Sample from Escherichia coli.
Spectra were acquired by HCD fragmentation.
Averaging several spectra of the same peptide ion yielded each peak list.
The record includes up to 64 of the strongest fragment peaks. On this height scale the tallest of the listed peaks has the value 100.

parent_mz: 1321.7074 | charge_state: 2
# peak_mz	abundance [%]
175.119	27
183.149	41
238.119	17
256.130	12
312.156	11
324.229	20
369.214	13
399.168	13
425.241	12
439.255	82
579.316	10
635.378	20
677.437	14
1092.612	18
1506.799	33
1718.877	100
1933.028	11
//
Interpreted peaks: y1 = 175.119, b3-18 = 238.119, b3 = 256.130, internal PLL = 324.229, b4 = 369.214, internal PDW = 399.168, internal PLLD = 439.255, b6-18 = 579.316, y5 = 677.437, y9 = 1092.612, y12 = 1506.799, y14 = 1718.877, y16 = 1933.028
Proposed peptide: GTPLLDLTIPDWVEAQSEYLLLR (confidence 0.90)
PTMs: none; Molecular formula: C122H192N28O37; Theoretical neutral mass: 2641.4003 Da; Matched intensity: 81%; Backbone bonds with an ion: 8 of 22